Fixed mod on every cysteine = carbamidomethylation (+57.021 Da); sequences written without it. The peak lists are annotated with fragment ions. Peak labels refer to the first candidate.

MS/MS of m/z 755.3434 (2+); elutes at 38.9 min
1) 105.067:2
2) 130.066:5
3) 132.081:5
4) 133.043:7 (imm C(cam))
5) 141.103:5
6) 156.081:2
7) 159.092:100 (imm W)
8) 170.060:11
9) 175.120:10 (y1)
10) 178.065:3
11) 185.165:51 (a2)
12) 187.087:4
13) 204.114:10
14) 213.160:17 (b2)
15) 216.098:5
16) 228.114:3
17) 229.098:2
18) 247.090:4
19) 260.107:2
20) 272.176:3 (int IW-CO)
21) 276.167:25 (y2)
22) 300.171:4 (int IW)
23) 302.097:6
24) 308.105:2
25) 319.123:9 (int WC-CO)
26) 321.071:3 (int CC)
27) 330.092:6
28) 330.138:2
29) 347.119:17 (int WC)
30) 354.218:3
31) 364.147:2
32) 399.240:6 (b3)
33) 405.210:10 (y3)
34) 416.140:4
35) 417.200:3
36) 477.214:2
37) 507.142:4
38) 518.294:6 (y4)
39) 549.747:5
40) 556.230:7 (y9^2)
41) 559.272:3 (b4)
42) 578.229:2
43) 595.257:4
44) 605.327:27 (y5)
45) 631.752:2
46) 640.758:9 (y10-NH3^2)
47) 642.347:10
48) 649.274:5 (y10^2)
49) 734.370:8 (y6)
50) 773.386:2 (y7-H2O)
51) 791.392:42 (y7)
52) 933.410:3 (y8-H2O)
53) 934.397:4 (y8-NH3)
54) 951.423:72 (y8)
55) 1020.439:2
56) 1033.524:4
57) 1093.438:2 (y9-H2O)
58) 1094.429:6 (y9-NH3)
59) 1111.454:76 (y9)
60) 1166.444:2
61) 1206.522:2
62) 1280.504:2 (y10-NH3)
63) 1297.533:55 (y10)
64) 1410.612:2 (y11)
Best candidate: VIWCCGESLETR (firm, 99%)
Mods: only the fixed ones
Elemental formula: C63H100N18O21S2
Mass error: -1.9 ppm
Matched intensity: 82%
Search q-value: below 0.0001
From protein: Triosephosphate isomerase (FUG_LOCUS103904, A0A2H3G528)
Protein positions: 122-133
Taxon: Gibberella zeae
Stretches of unproven order: none

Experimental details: The specimen is from Fusarium graminearum. Experimental condition: extract: stress granule-enriched fraction. Proteins were cut into peptides with trypsin. What were the spectra measured on? Q Exactive.